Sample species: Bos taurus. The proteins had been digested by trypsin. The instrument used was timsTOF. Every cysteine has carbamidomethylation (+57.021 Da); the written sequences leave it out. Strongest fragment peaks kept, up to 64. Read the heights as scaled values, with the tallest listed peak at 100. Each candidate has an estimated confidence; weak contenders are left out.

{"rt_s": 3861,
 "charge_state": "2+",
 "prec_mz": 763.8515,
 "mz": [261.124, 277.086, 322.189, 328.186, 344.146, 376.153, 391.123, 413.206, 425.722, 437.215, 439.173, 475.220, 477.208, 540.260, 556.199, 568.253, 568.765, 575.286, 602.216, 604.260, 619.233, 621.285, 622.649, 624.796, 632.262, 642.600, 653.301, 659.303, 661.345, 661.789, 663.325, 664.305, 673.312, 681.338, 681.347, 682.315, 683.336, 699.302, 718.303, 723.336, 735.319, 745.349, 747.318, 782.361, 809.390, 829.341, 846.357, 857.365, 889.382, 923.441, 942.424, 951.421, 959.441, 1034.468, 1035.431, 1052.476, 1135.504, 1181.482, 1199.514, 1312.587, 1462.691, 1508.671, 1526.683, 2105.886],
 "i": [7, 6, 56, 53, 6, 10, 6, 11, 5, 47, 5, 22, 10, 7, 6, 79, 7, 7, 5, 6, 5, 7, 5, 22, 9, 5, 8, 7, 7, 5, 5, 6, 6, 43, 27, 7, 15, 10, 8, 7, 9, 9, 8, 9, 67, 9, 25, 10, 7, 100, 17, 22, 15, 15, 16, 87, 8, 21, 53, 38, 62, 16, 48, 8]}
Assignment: VDIM(ox)ENQIMDFR (confident)
Modified residues: oxidation on M4 | Calculated mass: 1525.6905 Da | Bonds covered: 9 of 11 | Protein match: Glutathione S-transferase (GSTM3, Q2KIV8) | Organism: Bos taurus | Order not fixed by the main ion series: V1-D2, F11-R12
Explained peaks: y2 +FR 322.189 | y3 +D 437.215 | y4 +M 568.253 | y5 +I 681.338 | y6 +Q 809.390 | y7 +N 923.441 | y8 +E 1052.476 | y9 +M(ox) 1199.514 | y10 +I 1312.587 | b3 +VDI 328.186 | b4 +M(ox) 475.220 | b5 +E 604.260 | b6 +N 718.303 | b7 +Q 846.357 | b8 +I 959.441 | y5-H2O 663.325 | y5-NH3 664.305 | y8-H2O 1034.468 | b7-CH4SO 782.361 | b7-NH3 829.341 | b8-NH3 942.424 | p 1526.683 | int(IM(ox)) 261.124 | int(M(ox)E) 277.086 | int(DIM(ox)) 376.153